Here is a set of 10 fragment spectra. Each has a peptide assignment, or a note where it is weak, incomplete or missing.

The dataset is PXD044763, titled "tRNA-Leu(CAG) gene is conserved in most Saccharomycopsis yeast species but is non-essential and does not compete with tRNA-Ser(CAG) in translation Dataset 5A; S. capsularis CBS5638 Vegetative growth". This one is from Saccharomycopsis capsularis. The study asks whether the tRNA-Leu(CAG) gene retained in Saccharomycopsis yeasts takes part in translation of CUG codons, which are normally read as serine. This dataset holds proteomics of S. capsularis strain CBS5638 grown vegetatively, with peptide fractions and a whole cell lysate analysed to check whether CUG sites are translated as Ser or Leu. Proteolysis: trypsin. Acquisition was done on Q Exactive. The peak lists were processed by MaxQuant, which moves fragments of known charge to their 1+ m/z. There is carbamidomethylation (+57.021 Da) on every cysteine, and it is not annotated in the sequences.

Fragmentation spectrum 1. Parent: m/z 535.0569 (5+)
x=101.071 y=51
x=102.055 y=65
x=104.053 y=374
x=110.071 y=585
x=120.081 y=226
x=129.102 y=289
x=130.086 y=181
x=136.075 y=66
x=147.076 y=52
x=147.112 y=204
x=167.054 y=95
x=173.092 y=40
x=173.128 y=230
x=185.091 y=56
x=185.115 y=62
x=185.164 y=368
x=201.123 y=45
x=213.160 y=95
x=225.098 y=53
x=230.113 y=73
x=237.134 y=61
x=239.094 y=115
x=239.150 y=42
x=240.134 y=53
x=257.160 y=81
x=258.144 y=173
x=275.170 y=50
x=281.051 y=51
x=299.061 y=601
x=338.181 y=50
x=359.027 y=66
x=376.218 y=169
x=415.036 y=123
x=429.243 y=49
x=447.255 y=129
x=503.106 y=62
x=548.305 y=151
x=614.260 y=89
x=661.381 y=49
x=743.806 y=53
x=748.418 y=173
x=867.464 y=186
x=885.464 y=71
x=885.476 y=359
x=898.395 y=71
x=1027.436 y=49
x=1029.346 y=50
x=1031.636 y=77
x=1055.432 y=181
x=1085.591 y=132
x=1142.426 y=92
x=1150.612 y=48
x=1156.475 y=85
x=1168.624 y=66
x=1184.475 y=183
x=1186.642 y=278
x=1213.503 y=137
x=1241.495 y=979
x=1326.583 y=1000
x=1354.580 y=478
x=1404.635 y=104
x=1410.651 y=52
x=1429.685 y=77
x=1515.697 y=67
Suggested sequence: VINDEFGIEEGLMTTVHSITATQK with a calcium ion in place of two protons (+37.947 Da) (unlocalised)
Confidence: 0.90
Peak annotations:
x=101.071 y=51 = Q immonium
x=102.055 y=65 = E immonium
x=104.053 y=374 = M immonium
x=110.071 y=585 = H immonium
x=120.081 y=226 = F immonium
x=129.102 y=289 = y1-H2O
x=130.086 y=181 = y1-NH3
x=136.075 y=66 = ?
x=147.076 y=52 = ?
x=147.112 y=204 = y1
x=167.054 y=95 = ?
x=173.092 y=40 = internal TA
x=173.128 y=230 = internal TV-CO
x=185.091 y=56 = ?
x=185.115 y=62 = ?
x=185.164 y=368 = a2
x=201.123 y=45 = internal TV
x=213.160 y=95 = b2
x=225.098 y=53 = internal HS
x=230.113 y=73 = internal TQ
x=237.134 y=61 = internal VH
x=239.094 y=115 = ?
x=239.150 y=42 = ?
x=240.134 y=53 = ?
x=257.160 y=81 = y2-H2O
x=258.144 y=173 = y2-NH3
x=275.170 y=50 = y2
x=281.051 y=51 = ?
x=299.061 y=601 = ?
x=338.181 y=50 = internal TVH
x=359.027 y=66 = ?
x=376.218 y=169 = y3
x=415.036 y=123 = ?
x=429.243 y=49 = y4-H2O
x=447.255 y=129 = y4
x=503.106 y=62 = ?
x=548.305 y=151 = y5
x=614.260 y=89 = ?
x=661.381 y=49 = y6
x=743.806 y=53 = ?
x=748.418 y=173 = y7
x=867.464 y=186 = y8-H2O
x=885.464 y=71 = ?
x=885.476 y=359 = y8
x=898.395 y=71 = ?
x=1027.436 y=49 = a9
x=1029.346 y=50 = ?
x=1031.636 y=77 = ?
x=1055.432 y=181 = b9
x=1085.591 y=132 = y10
x=1142.426 y=92 = ?
x=1150.612 y=48 = ?
x=1156.475 y=85 = a10
x=1168.624 y=66 = y11-H2O
x=1184.475 y=183 = b10
x=1186.642 y=278 = y11
x=1213.503 y=137 = a11
x=1241.495 y=979 = b11
x=1326.583 y=1000 = a12
x=1354.580 y=478 = b12
x=1404.635 y=104 = ?
x=1410.651 y=52 = ?
x=1429.685 y=77 = ?
x=1515.697 y=67 = ?

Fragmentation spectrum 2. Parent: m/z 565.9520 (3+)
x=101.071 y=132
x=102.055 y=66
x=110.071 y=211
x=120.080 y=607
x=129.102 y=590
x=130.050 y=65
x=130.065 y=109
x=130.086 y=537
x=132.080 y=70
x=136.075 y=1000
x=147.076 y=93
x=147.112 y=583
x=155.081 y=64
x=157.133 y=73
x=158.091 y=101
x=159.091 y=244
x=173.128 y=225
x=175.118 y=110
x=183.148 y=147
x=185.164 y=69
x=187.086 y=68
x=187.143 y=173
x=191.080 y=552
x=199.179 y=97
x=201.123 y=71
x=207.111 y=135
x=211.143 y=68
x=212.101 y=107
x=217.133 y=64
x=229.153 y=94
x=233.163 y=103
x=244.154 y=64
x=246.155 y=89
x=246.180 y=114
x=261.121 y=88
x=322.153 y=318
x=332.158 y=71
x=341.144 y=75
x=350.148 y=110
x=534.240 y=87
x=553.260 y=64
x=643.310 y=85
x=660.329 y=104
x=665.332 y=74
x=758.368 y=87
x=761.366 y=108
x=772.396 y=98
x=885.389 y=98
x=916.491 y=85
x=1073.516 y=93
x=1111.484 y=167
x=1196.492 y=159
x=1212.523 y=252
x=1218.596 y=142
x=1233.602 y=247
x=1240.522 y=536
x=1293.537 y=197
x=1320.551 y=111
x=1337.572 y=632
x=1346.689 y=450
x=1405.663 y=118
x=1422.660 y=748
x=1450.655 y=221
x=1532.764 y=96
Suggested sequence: YWLGVGAQPTEPIVK with a calcium ion in place of two protons (+37.947 Da) (unlocalised)
Confidence: 0.90
Peak annotations:
x=101.071 y=132 = Q immonium
x=102.055 y=66 = ?
x=110.071 y=211 = ?
x=120.080 y=607 = ?
x=129.102 y=590 = y1-H2O
x=130.050 y=65 = ?
x=130.065 y=109 = ?
x=130.086 y=537 = y1-NH3
x=132.080 y=70 = ?
x=136.075 y=1000 = Y immonium
x=147.076 y=93 = ?
x=147.112 y=583 = y1
x=155.081 y=64 = ?
x=157.133 y=73 = ?
x=158.091 y=101 = ?
x=159.091 y=244 = W immonium
x=173.128 y=225 = ?
x=175.118 y=110 = ?
x=183.148 y=147 = internal PI-CO
x=185.164 y=69 = ?
x=187.086 y=68 = ?
x=187.143 y=173 = ?
x=191.080 y=552 = ?
x=199.179 y=97 = ?
x=201.123 y=71 = ?
x=207.111 y=135 = ?
x=211.143 y=68 = internal PI
x=212.101 y=107 = ?
x=217.133 y=64 = ?
x=229.153 y=94 = y2-NH3
x=233.163 y=103 = ?
x=244.154 y=64 = ?
x=246.155 y=89 = ?
x=246.180 y=114 = y2
x=261.121 y=88 = ?
x=322.153 y=318 = a2
x=332.158 y=71 = ?
x=341.144 y=75 = ?
x=350.148 y=110 = b2
x=534.240 y=87 = ?
x=553.260 y=64 = ?
x=643.310 y=85 = ?
x=660.329 y=104 = ?
x=665.332 y=74 = y13-NH3++
x=758.368 y=87 = y14-NH3++
x=761.366 y=108 = ?
x=772.396 y=98 = ?
x=885.389 y=98 = ?
x=916.491 y=85 = ?
x=1073.516 y=93 = ?
x=1111.484 y=167 = ?
x=1196.492 y=159 = ?
x=1212.523 y=252 = a11
x=1218.596 y=142 = ?
x=1233.602 y=247 = y12
x=1240.522 y=536 = b11
x=1293.537 y=197 = ?
x=1320.551 y=111 = b12-NH3
x=1337.572 y=632 = b12
x=1346.689 y=450 = y13
x=1405.663 y=118 = ?
x=1422.660 y=748 = a13
x=1450.655 y=221 = b13
x=1532.764 y=96 = y14

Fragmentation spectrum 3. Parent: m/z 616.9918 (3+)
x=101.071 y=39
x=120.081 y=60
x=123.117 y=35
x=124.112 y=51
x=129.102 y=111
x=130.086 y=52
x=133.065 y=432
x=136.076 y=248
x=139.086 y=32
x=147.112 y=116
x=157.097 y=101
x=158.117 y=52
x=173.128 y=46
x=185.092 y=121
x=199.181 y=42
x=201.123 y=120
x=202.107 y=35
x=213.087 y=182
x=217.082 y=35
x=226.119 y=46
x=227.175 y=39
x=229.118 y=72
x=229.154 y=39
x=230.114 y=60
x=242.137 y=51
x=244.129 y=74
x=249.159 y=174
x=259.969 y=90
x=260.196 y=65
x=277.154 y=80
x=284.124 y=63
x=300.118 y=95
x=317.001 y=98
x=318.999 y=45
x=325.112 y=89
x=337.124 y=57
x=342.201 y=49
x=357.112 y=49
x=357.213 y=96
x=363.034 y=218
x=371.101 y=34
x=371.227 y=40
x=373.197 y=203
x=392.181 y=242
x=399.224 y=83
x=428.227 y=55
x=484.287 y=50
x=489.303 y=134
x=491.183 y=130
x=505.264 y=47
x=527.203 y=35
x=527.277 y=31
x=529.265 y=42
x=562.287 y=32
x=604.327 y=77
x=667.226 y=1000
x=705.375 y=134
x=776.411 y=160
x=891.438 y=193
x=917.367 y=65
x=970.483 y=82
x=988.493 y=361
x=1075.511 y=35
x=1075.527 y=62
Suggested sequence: no peptide assigned

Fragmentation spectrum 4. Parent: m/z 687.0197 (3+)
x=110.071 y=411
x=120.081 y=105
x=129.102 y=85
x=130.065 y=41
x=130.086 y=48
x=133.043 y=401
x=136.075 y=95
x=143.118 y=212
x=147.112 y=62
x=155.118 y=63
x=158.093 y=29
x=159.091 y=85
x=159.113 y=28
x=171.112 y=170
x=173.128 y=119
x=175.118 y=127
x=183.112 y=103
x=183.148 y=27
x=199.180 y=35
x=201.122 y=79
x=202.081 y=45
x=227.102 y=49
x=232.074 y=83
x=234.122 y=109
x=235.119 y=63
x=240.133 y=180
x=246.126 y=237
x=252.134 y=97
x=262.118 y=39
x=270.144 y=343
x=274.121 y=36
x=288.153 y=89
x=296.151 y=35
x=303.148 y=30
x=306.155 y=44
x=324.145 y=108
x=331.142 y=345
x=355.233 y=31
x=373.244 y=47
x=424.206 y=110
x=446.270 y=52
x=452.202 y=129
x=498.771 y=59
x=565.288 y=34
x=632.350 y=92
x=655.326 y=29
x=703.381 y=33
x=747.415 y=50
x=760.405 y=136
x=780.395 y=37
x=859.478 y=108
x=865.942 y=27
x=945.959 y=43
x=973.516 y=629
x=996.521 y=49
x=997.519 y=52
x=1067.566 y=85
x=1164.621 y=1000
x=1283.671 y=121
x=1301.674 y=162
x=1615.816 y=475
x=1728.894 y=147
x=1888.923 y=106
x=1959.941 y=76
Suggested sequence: no reliable match

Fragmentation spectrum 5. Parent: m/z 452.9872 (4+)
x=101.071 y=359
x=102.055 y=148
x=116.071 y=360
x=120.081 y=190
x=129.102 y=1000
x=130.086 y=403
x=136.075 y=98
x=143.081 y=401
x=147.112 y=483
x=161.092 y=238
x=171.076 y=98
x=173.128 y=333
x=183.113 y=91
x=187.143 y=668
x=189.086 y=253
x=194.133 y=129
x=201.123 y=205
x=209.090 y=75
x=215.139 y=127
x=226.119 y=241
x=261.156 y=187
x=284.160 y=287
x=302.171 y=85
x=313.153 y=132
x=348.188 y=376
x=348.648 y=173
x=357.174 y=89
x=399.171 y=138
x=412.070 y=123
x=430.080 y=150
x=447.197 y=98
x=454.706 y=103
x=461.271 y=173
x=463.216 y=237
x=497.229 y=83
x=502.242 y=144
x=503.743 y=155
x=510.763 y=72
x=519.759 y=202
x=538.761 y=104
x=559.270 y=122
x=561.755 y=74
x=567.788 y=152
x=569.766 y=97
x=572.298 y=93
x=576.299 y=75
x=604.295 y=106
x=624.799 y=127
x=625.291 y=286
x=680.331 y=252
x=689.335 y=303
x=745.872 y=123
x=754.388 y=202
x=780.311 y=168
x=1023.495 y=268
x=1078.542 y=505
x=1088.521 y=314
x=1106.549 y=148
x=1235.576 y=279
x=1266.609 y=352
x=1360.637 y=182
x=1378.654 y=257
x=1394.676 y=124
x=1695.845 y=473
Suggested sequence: ISTIQDILPSLELSNK with a calcium ion in place of two protons (+37.947 Da); the site is not settled
Confidence: 0.90
Peak annotations:
x=101.071 y=359 = Q immonium
x=102.055 y=148 = ?
x=116.071 y=360 = ?
x=120.081 y=190 = ?
x=129.102 y=1000 = y1-H2O
x=130.086 y=403 = y1-NH3
x=136.075 y=98 = ?
x=143.081 y=401 = ?
x=147.112 y=483 = y1
x=161.092 y=238 = ?
x=171.076 y=98 = ?
x=173.128 y=333 = a2
x=183.113 y=91 = b2-H2O
x=187.143 y=668 = ?
x=189.086 y=253 = ?
x=194.133 y=129 = ?
x=201.123 y=205 = b2
x=209.090 y=75 = ?
x=215.139 y=127 = ?
x=226.119 y=241 = ?
x=261.156 y=187 = y2
x=284.160 y=287 = b3-H2O
x=302.171 y=85 = b3
x=313.153 y=132 = ?
x=348.188 y=376 = y3
x=348.648 y=173 = ?
x=357.174 y=89 = internal IQD
x=399.171 y=138 = ?
x=412.070 y=123 = ?
x=430.080 y=150 = ?
x=447.197 y=98 = ?
x=454.706 y=103 = y8-NH3++
x=461.271 y=173 = y4
x=463.216 y=237 = y8++
x=497.229 y=83 = ?
x=502.242 y=144 = ?
x=503.743 y=155 = ?
x=510.763 y=72 = y9-H2O++
x=519.759 y=202 = y9++
x=538.761 y=104 = ?
x=559.270 y=122 = ?
x=561.755 y=74 = ?
x=567.788 y=152 = y10-NH3++
x=569.766 y=97 = ?
x=572.298 y=93 = ?
x=576.299 y=75 = y10++
x=604.295 y=106 = ?
x=624.799 y=127 = y11-H2O++
x=625.291 y=286 = y11-NH3++
x=680.331 y=252 = ?
x=689.335 y=303 = y12-NH3++
x=745.872 y=123 = y13-NH3++
x=754.388 y=202 = y13++
x=780.311 y=168 = ?
x=1023.495 y=268 = ?
x=1078.542 y=505 = ?
x=1088.521 y=314 = ?
x=1106.549 y=148 = ?
x=1235.576 y=279 = ?
x=1266.609 y=352 = y11
x=1360.637 y=182 = ?
x=1378.654 y=257 = ?
x=1394.676 y=124 = y12
x=1695.845 y=473 = y15

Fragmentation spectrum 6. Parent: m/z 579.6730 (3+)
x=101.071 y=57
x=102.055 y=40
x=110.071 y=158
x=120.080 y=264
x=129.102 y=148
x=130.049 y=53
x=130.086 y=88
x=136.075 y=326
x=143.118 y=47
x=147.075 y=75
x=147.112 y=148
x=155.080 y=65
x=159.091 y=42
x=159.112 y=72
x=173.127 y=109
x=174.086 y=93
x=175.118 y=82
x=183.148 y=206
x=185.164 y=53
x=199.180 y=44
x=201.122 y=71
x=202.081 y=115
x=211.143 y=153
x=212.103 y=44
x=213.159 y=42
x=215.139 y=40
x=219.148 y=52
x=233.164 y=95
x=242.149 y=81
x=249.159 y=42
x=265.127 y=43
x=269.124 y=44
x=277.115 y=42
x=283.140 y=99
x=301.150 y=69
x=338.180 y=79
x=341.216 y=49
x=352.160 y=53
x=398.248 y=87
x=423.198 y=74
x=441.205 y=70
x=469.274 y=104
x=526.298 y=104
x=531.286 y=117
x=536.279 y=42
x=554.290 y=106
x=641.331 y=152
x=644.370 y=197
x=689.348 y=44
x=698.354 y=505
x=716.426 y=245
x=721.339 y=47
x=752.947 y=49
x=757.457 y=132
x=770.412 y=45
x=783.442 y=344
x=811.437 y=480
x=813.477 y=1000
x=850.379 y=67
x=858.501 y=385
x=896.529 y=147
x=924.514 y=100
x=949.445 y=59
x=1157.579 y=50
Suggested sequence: RAAVQDGILPGGGTALLK
Confidence: 0.90
Peak annotations:
x=101.071 y=57 = Q immonium
x=102.055 y=40 = ?
x=110.071 y=158 = ?
x=120.080 y=264 = ?
x=129.102 y=148 = y1-H2O
x=130.049 y=53 = ?
x=130.086 y=88 = y1-NH3
x=136.075 y=326 = ?
x=143.118 y=47 = ?
x=147.075 y=75 = ?
x=147.112 y=148 = y1
x=155.080 y=65 = ?
x=159.091 y=42 = ?
x=159.112 y=72 = ?
x=173.127 y=109 = ?
x=174.086 y=93 = ?
x=175.118 y=82 = ?
x=183.148 y=206 = ?
x=185.164 y=53 = ?
x=199.180 y=44 = ?
x=201.122 y=71 = ?
x=202.081 y=115 = ?
x=211.143 y=153 = ?
x=212.103 y=44 = internal PGG
x=213.159 y=42 = ?
x=215.139 y=40 = ?
x=219.148 y=52 = ?
x=233.164 y=95 = ?
x=242.149 y=81 = internal AAV
x=249.159 y=42 = ?
x=265.127 y=43 = ?
x=269.124 y=44 = internal PGGG
x=277.115 y=42 = ?
x=283.140 y=99 = ?
x=301.150 y=69 = ?
x=338.180 y=79 = ?
x=341.216 y=49 = ?
x=352.160 y=53 = ?
x=398.248 y=87 = b4
x=423.198 y=74 = ?
x=441.205 y=70 = internal PGGGTA
x=469.274 y=104 = ?
x=526.298 y=104 = ?
x=531.286 y=117 = b11-NH3++
x=536.279 y=42 = ?
x=554.290 y=106 = ?
x=641.331 y=152 = b6
x=644.370 y=197 = ?
x=689.348 y=44 = ?
x=698.354 y=505 = b7
x=716.426 y=245 = y8
x=721.339 y=47 = ?
x=752.947 y=49 = ?
x=757.457 y=132 = ?
x=770.412 y=45 = ?
x=783.442 y=344 = a8
x=811.437 y=480 = b8
x=813.477 y=1000 = y9
x=850.379 y=67 = ?
x=858.501 y=385 = ?
x=896.529 y=147 = a9
x=924.514 y=100 = b9
x=949.445 y=59 = ?
x=1157.579 y=50 = ?

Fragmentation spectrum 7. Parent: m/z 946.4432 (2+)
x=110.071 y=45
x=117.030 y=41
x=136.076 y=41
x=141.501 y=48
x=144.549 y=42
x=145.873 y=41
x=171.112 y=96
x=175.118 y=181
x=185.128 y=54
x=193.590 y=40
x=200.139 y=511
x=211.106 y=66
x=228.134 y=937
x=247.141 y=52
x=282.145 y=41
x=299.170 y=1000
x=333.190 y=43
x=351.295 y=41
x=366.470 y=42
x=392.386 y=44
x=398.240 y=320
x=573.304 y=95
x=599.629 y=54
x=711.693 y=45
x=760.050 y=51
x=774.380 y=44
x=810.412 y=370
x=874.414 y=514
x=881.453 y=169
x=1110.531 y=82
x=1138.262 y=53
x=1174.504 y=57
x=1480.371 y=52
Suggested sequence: NIAVMTSGGDAPGM(ox)NANVR picked at isotope +1
Confidence: 0.80
Other contenders: NIAVMTSGGDAP(ox)GMNANVR picked at isotope +1 (0.10)
Positional isomers that this scan does not fully resolve.
Peak annotations, assuming the first:
x=110.071 y=45 = ?
x=117.030 y=41 = ?
x=136.076 y=41 = ?
x=141.501 y=48 = ?
x=144.549 y=42 = ?
x=145.873 y=41 = ?
x=171.112 y=96 = internal AV
x=175.118 y=181 = y1
x=185.128 y=54 = internal IA
x=193.590 y=40 = ?
x=200.139 y=511 = a2
x=211.106 y=66 = b2-NH3
x=228.134 y=937 = b2
x=247.141 y=52 = ?
x=282.145 y=41 = b3-NH3
x=299.170 y=1000 = b3
x=333.190 y=43 = ?
x=351.295 y=41 = ?
x=366.470 y=42 = ?
x=392.386 y=44 = ?
x=398.240 y=320 = b4
x=573.304 y=95 = y5
x=599.629 y=54 = ?
x=711.693 y=45 = ?
x=760.050 y=51 = ?
x=774.380 y=44 = b8
x=810.412 y=370 = ?
x=874.414 y=514 = y8
x=881.453 y=169 = y9-CH4SO
x=1110.531 y=82 = y12-CH4SO
x=1138.262 y=53 = ?
x=1174.504 y=57 = ?
x=1480.371 y=52 = ?

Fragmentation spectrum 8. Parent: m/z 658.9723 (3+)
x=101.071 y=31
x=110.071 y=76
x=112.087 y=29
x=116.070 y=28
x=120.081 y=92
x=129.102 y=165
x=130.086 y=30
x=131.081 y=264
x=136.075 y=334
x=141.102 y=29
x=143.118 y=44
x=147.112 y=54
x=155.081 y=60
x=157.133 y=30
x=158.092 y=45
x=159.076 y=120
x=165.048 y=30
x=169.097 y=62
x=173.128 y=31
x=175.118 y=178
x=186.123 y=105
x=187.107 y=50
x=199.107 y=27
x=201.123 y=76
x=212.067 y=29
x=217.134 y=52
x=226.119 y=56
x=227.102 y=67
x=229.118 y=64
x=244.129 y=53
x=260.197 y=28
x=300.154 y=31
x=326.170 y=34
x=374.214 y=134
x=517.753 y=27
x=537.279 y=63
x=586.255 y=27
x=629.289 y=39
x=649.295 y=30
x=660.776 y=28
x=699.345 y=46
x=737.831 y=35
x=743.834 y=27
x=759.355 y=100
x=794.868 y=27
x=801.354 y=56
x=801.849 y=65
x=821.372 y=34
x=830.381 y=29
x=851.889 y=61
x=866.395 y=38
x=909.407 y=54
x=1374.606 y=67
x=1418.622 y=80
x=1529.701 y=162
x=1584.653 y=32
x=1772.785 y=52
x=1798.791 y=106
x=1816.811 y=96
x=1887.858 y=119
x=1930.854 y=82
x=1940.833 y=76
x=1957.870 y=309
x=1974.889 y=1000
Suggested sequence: SANNAVVTVPAYFNDAQR and a calcium ion in place of two protons (+37.947 Da), position not fixed by the fragments
Confidence: 0.30
Other contenders: other (0.70)
Peak annotations:
x=101.071 y=31 = Q immonium
x=110.071 y=76 = ?
x=112.087 y=29 = R-NH3 immonium
x=116.070 y=28 = ?
x=120.081 y=92 = F immonium
x=129.102 y=165 = ?
x=130.086 y=30 = ?
x=131.081 y=264 = a2
x=136.075 y=334 = Y immonium
x=141.102 y=29 = ?
x=143.118 y=44 = ?
x=147.112 y=54 = ?
x=155.081 y=60 = ?
x=157.133 y=30 = ?
x=158.092 y=45 = y1-NH3
x=159.076 y=120 = b2
x=165.048 y=30 = ?
x=169.097 y=62 = ?
x=173.128 y=31 = ?
x=175.118 y=178 = y1
x=186.123 y=105 = ?
x=187.107 y=50 = ?
x=199.107 y=27 = ?
x=201.123 y=76 = ?
x=212.067 y=29 = ?
x=217.134 y=52 = ?
x=226.119 y=56 = ?
x=227.102 y=67 = ?
x=229.118 y=64 = ?
x=244.129 y=53 = ?
x=260.197 y=28 = ?
x=300.154 y=31 = ?
x=326.170 y=34 = ?
x=374.214 y=134 = y3
x=517.753 y=27 = ?
x=537.279 y=63 = ?
x=586.255 y=27 = ?
x=629.289 y=39 = ?
x=649.295 y=30 = ?
x=660.776 y=28 = ?
x=699.345 y=46 = ?
x=737.831 y=35 = ?
x=743.834 y=27 = ?
x=759.355 y=100 = y13++
x=794.868 y=27 = y14++
x=801.354 y=56 = ?
x=801.849 y=65 = ?
x=821.372 y=34 = ?
x=830.381 y=29 = ?
x=851.889 y=61 = y15++
x=866.395 y=38 = ?
x=909.407 y=54 = ?
x=1374.606 y=67 = ?
x=1418.622 y=80 = y12
x=1529.701 y=162 = ?
x=1584.653 y=32 = b15-NH3
x=1772.785 y=52 = ?
x=1798.791 y=106 = y16-H2O
x=1816.811 y=96 = y16
x=1887.858 y=119 = y17
x=1930.854 y=82 = ?
x=1940.833 y=76 = ?
x=1957.870 y=309 = ?
x=1974.889 y=1000 = p

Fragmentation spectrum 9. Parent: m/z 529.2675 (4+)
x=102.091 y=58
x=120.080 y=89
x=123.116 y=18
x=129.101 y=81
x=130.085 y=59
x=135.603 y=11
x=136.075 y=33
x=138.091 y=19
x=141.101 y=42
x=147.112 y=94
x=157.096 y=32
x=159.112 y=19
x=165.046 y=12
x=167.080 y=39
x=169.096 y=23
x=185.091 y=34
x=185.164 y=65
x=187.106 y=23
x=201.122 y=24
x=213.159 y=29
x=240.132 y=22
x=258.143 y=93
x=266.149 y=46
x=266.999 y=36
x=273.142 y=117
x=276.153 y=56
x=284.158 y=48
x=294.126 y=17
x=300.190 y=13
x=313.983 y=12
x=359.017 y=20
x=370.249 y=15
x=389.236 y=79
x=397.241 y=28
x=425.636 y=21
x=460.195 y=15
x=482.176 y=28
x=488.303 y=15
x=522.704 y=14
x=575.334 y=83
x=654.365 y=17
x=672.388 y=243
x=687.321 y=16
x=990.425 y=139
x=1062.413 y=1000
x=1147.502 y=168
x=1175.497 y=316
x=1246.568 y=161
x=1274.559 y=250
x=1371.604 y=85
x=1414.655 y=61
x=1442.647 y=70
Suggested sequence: VLNNAFSYDLVPAPSVIEK and a calcium ion in place of two protons (+37.947 Da), position not fixed by the fragments
Confidence: 0.90
Peak annotations:
x=102.091 y=58 = ?
x=120.080 y=89 = F immonium
x=123.116 y=18 = ?
x=129.101 y=81 = y1-H2O
x=130.085 y=59 = y1-NH3
x=135.603 y=11 = ?
x=136.075 y=33 = Y immonium
x=138.091 y=19 = ?
x=141.101 y=42 = internal PA-CO
x=147.112 y=94 = y1
x=157.096 y=32 = internal PS-CO
x=159.112 y=19 = internal SV-CO
x=165.046 y=12 = ?
x=167.080 y=39 = internal PS-H2O
x=169.096 y=23 = internal PA
x=185.091 y=34 = internal PS
x=185.164 y=65 = a2
x=187.106 y=23 = internal SV
x=201.122 y=24 = ?
x=213.159 y=29 = b2
x=240.132 y=22 = ?
x=258.143 y=93 = y2-H2O
x=266.149 y=46 = internal PAP
x=266.999 y=36 = ?
x=273.142 y=117 = ?
x=276.153 y=56 = y2
x=284.158 y=48 = internal PSV
x=294.126 y=17 = ?
x=300.190 y=13 = internal SVI
x=313.983 y=12 = ?
x=359.017 y=20 = ?
x=370.249 y=15 = ?
x=389.236 y=79 = y3
x=397.241 y=28 = internal PSVI
x=425.636 y=21 = ?
x=460.195 y=15 = ?
x=482.176 y=28 = ?
x=488.303 y=15 = y4
x=522.704 y=14 = ?
x=575.334 y=83 = y5
x=654.365 y=17 = ?
x=672.388 y=243 = y6
x=687.321 y=16 = ?
x=990.425 y=139 = ?
x=1062.413 y=1000 = b9
x=1147.502 y=168 = a10
x=1175.497 y=316 = b10
x=1246.568 y=161 = a11
x=1274.559 y=250 = b11
x=1371.604 y=85 = b12
x=1414.655 y=61 = a13
x=1442.647 y=70 = b13

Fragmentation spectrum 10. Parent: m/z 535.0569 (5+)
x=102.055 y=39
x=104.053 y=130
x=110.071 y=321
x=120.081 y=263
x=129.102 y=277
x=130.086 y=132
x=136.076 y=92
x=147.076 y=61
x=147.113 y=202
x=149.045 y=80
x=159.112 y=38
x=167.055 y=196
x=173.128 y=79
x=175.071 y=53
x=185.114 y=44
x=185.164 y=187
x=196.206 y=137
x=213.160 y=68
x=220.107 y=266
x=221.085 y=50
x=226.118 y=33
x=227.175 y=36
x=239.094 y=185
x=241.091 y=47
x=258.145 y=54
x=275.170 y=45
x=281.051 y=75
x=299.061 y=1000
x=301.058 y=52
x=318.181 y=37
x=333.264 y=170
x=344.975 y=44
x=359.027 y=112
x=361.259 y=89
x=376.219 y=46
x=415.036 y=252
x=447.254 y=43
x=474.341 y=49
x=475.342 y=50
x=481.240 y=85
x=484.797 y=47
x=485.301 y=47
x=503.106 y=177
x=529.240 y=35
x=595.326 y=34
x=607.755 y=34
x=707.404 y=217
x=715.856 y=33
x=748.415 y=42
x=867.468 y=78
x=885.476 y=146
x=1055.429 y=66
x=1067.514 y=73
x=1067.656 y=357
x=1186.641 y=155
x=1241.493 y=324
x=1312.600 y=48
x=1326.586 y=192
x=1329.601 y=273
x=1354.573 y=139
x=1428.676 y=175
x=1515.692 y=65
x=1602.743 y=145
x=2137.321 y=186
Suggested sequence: VINDEFGIEEGLMTTVHSITATQK with a calcium ion in place of two protons (+37.947 Da) (unlocalised)
Confidence: 0.40
Other contenders: other (0.60)
Peak annotations:
x=102.055 y=39 = E immonium
x=104.053 y=130 = M immonium
x=110.071 y=321 = H immonium
x=120.081 y=263 = F immonium
x=129.102 y=277 = y1-H2O
x=130.086 y=132 = y1-NH3
x=136.076 y=92 = ?
x=147.076 y=61 = ?
x=147.113 y=202 = y1
x=149.045 y=80 = ?
x=159.112 y=38 = ?
x=167.055 y=196 = ?
x=173.128 y=79 = ?
x=175.071 y=53 = ?
x=185.114 y=44 = ?
x=185.164 y=187 = a2
x=196.206 y=137 = ?
x=213.160 y=68 = b2
x=220.107 y=266 = ?
x=221.085 y=50 = ?
x=226.118 y=33 = ?
x=227.175 y=36 = ?
x=239.094 y=185 = ?
x=241.091 y=47 = ?
x=258.145 y=54 = y2-NH3
x=275.170 y=45 = y2
x=281.051 y=75 = ?
x=299.061 y=1000 = ?
x=301.058 y=52 = ?
x=318.181 y=37 = internal FGI
x=333.264 y=170 = ?
x=344.975 y=44 = ?
x=359.027 y=112 = ?
x=361.259 y=89 = ?
x=376.219 y=46 = y3
x=415.036 y=252 = ?
x=447.254 y=43 = y4
x=474.341 y=49 = ?
x=475.342 y=50 = ?
x=481.240 y=85 = ?
x=484.797 y=47 = ?
x=485.301 y=47 = ?
x=503.106 y=177 = ?
x=529.240 y=35 = ?
x=595.326 y=34 = ?
x=607.755 y=34 = ?
x=707.404 y=217 = ?
x=715.856 y=33 = ?
x=748.415 y=42 = y7
x=867.468 y=78 = y8-H2O
x=885.476 y=146 = y8
x=1055.429 y=66 = b9
x=1067.514 y=73 = ?
x=1067.656 y=357 = ?
x=1186.641 y=155 = y11
x=1241.493 y=324 = b11
x=1312.600 y=48 = ?
x=1326.586 y=192 = a12
x=1329.601 y=273 = ?
x=1354.573 y=139 = b12
x=1428.676 y=175 = ?
x=1515.692 y=65 = ?
x=1602.743 y=145 = ?
x=2137.321 y=186 = ?